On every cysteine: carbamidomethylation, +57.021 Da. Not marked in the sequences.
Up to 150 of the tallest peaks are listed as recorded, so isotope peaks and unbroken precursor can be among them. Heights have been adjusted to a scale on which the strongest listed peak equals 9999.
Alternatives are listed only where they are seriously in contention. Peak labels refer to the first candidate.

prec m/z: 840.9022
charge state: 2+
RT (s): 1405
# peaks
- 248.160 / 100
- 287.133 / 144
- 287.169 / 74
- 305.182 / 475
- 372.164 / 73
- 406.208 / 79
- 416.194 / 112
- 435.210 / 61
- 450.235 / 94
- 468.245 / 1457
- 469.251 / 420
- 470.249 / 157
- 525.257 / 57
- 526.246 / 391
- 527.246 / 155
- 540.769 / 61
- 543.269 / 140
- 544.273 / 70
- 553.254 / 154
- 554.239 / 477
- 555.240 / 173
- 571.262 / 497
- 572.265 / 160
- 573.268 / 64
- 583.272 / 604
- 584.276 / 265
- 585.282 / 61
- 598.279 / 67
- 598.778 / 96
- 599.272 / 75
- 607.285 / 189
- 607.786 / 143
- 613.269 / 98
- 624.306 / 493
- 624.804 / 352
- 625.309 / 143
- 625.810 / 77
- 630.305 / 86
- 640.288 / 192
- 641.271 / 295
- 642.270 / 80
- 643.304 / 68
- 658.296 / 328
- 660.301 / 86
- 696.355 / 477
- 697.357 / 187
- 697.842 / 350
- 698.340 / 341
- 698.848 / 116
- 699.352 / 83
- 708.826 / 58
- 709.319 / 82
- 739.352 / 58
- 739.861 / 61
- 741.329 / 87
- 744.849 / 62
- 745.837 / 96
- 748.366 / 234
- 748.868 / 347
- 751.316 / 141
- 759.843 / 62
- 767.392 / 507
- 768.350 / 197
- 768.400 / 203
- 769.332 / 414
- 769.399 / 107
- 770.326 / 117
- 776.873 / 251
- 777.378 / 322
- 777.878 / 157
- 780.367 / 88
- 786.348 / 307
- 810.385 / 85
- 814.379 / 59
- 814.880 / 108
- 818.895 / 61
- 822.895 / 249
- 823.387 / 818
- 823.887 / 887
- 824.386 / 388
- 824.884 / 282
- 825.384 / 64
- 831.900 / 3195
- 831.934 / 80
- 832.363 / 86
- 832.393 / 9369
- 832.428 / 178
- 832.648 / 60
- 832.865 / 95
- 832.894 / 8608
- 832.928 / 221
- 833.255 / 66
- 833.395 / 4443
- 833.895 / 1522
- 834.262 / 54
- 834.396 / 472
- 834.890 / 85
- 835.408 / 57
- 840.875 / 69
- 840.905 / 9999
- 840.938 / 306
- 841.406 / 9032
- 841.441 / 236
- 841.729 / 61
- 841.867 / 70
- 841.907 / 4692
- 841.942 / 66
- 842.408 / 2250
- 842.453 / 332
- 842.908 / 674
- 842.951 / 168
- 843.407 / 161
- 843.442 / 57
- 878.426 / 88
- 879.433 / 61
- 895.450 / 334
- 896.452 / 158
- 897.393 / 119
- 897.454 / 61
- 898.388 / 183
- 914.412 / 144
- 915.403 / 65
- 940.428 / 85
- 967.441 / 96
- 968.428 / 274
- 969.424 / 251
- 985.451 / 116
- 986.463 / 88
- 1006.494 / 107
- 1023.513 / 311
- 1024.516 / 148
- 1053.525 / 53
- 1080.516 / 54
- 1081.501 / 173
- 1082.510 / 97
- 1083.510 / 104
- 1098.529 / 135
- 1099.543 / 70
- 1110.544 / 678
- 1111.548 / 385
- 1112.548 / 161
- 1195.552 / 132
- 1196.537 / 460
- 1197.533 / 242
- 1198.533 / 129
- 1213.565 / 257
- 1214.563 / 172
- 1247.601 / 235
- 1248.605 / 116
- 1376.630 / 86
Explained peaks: 248.160 -> y2+, 287.133 -> b3+, 287.169 -> y3-H2O+, 305.182 -> y3+, 372.164 -> internal-FHS, 416.194 -> b4-H2O+, 450.235 -> y4-H2O+, 468.245 -> y4+, 469.251 -> y4+ isotope, 540.769 -> b10-H2O++, 543.269 -> a5+, 544.273 -> a5+ isotope, 553.254 -> b5-H2O+, 554.239 -> b5-NH3+, 555.240 -> b5-NH3+ isotope, 571.262 -> b5+, 572.265 -> b5+ isotope, 573.268 -> b5+ 2nd isotope, 583.272 -> y5+, 584.276 -> y5+ isotope, 585.282 -> y5+ 2nd isotope, 598.279 -> b11-H2O++, 598.778 -> b11-NH3++, 607.285 -> b11++, 607.786 -> b11++ isotope, 624.306 -> y11++, 624.804 -> y11++ isotope, 625.309 -> y11++ 2nd isotope, 625.810 -> y11++ 3rd isotope, 640.288 -> b6-H2O+, 641.271 -> b6-NH3+, 642.270 -> b6-NH3+ isotope, 658.296 -> b6+, 696.355 -> y6+, 697.357 -> y6+ isotope, 697.842 -> y12++, 698.340 -> y12++ isotope, 698.848 -> y12++ 2nd isotope, 699.352 -> y12++ 3rd isotope, 739.352 -> y13-H2O++, 748.366 -> y13++, 748.868 -> y13++ isotope, 767.392 -> y7+, 768.350 -> b7-H2O+, 768.400 -> y7+ isotope, 769.332 -> b7-NH3+, 769.399 -> y7+ 2nd isotope, 776.873 -> y14++, 777.378 -> y14++ isotope, 777.878 -> y14++ 2nd isotope, 786.348 -> b7+, 831.900 -> precursor-H2O++, 832.393 -> precursor-NH3++, 840.905 -> precursor++, 841.406 -> precursor++ isotope, 878.426 -> y8-NH3+, 879.433 -> y8-NH3+ isotope, 895.450 -> y8+, 896.452 -> y8+ isotope, 897.393 -> b8-NH3+, 897.454 -> y8+ 2nd isotope, 914.412 -> b8+, 967.441 -> b9-H2O+, 968.428 -> b9-NH3+, 969.424 -> b9-NH3+ isotope, 985.451 -> b9+, 986.463 -> b9+ isotope, 1006.494 -> y9-NH3+, 1023.513 -> y9+, 1024.516 -> y9+ isotope, 1080.516 -> b10-H2O+, 1081.501 -> b10-NH3+, 1082.510 -> b10-NH3+ isotope, 1083.510 -> b10-NH3+ 2nd isotope, 1098.529 -> b10+, 1110.544 -> y10+, 1111.548 -> y10+ isotope, 1112.548 -> y10+ 2nd isotope, 1195.552 -> b11-H2O+, 1196.537 -> b11-NH3+, 1197.533 -> b11-NH3+ isotope, 1198.533 -> b11-NH3+ 2nd isotope, 1213.565 -> b11+, 1214.563 -> b11+ isotope, 1247.601 -> y11+, 1248.605 -> y11+ isotope, 1376.630 -> b12+
Sequences that fit:
* QGTFHSQQALDYGTK 99%
Mods: none | Formula: C73H109N21O25 | Calculated mass: 1679.7903 Da | Precursor error: -0.3 ppm | Intensity explained: 62% | Backbone bonds with an ion: 13 of 14 | Neutral mass: 1679.790 Da

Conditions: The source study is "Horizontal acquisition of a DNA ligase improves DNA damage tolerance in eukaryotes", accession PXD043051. The sample was prepared from Adineta vaga. Sample details: material: whole animal soluble protein extract. enzyme=trypsin. Analysis was carried out on timsTOF Pro.